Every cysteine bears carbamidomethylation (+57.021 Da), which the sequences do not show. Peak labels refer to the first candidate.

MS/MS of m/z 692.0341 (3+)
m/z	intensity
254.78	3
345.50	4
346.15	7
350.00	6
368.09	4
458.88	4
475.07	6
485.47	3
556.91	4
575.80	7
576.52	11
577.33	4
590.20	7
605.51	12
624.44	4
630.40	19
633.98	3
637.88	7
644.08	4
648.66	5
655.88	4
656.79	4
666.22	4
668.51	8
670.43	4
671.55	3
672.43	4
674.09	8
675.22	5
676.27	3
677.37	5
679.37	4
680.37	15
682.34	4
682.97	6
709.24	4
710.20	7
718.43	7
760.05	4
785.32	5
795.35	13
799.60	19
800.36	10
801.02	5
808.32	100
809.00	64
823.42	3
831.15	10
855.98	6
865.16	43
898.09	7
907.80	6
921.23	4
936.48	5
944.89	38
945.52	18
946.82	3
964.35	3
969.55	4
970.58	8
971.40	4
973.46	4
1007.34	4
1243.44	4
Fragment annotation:
y5	590.20
y6	718.43
y13^2	760.05
y14^2	808.32
y15^2	865.16
y16^3	630.40
b3	346.15
b16^2	921.23
y14-H2O^2	799.60
y16^2 or y8	944.89
Call: ANCLPEDKTTILKDLQSK
Match probability: 99%
Molecular formula: C88H152N24O31S; Calculated mass: 2073.0776 Da; Mass error: +1.4 ppm; Intensity explained: 40%; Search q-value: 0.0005; Source protein: Cd2+/Zn2+-exporting ATPase (C8U37_105125, A0A2T5IN32); Protein positions: 493-510; Residues the ladder does not order: A1-N2, E6-L12, D14-Q16, S17-K18

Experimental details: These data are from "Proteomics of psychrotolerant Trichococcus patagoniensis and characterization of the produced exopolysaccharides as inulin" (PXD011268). The material is from Trichococcus patagoniensis. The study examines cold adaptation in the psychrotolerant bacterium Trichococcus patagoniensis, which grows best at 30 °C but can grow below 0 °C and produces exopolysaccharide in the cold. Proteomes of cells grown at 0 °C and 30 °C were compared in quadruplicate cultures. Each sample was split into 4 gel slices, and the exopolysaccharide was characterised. The sample: strain: DSM 18806T; material: cells; treatment: growth at 30 °C; extract: French press lysate, in-gel tryptic digest; fraction: gel slice a. Proteolytic enzyme: trypsin. Instrument = LTQ Orbitrap; fragmentation = CID. The fragment scans are low resolution (about ±0.5 m/z).